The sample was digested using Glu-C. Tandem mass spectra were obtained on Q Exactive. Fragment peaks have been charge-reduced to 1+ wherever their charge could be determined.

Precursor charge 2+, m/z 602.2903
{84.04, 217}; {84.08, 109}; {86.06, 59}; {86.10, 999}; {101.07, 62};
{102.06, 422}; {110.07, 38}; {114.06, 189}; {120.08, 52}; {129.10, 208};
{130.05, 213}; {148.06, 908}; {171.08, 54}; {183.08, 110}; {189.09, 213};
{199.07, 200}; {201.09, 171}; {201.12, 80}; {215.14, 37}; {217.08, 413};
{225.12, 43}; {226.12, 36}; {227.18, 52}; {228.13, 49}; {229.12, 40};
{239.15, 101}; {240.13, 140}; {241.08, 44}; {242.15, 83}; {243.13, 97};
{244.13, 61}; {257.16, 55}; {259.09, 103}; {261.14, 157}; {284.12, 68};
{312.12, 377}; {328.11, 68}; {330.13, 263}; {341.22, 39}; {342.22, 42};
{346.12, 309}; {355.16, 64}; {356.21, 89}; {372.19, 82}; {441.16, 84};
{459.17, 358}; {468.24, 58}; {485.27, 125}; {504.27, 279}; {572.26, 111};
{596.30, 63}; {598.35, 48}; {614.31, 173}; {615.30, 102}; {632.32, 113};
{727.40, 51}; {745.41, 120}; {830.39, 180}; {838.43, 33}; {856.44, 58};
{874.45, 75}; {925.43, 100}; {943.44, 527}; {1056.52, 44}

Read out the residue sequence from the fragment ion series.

The 2+ precursor ion, m/z 602.2903, has neutral mass 1202.566 Da.

y ladder from the C-terminus, baseline water + proton = 19.018:
y1 148.06: +129.04 = E
y2 261.14: +113.08 = L/I
y4 504.27: +243.13 = a gap that may be D + K, or R + S (this step gives no order)
y5 632.32: +128.05 = Q
y6 745.41: +113.09 = L/I
y7 874.45: +129.04 = E
Subtracting the last y ion from MH+: 329.12 = a gap that this step does not resolve

Reading from the N-terminal end, the b series starts at a proton (1.007):
b1 114.06: +113.05 = A with the terminal +42.01
b2 201.09: +87.03 = S
b3 330.13: +129.04 = E
b4 459.17: +129.04 = E
b5 572.26: +113.09 = L/I
b? 943.44: +371.18 = a gap that this step does not resolve
b? 1056.52: +113.08 = L/I
Subtract the last b ion from the whole peptide (MH+, less water): 129.04 = E

Result: [Acetyl]-ASEELQ<gap 243.13>LE, incomplete where a mass is shown. Each L may be isoleucine.

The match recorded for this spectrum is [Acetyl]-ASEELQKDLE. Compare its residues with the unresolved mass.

243.13 = KD (calculated 243.122)
Total: 1202.567 Da calculated, 1202.566 Da from the precursor.

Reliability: 0.99
Assignments: 84.04 immonium E-H2O; 84.08 immonium K-NH3; 86.06 a1+; 86.10 immonium L/I; 101.07 immonium Q; 102.06 immonium E; 114.06 b1+; 130.05 y1-H2O+; 148.06 y1+; 183.08 b2-H2O+; 189.09 int SE-CO; 199.07 int SE-H2O; 201.09 b2+; 201.12 int DL-CO; 217.08 int SE; 229.12 int DL; 241.08 int EE-H2O; 242.15 int LQ; 243.13 y2-H2O+; 244.13 int KD; 257.16 int QK; 259.09 int EE; 261.14 y2+; 312.12 b3-H2O+; 328.11 int SEE-H2O; 330.13 b3+; 346.12 int SEE; 372.19 int QKD; 441.16 b4-H2O+; 459.17 b4+; 485.27 int LQKD; 504.27 y4+; 572.26 b5+; 614.31 y5-H2O+; 615.30 y5-NH3+; 632.32 y5+; 727.40 y6-H2O+; 745.41 y6+; 856.44 y7-H2O+; 874.45 y7+; 925.43 b8-H2O+; 943.44 b8+; 1056.52 b9+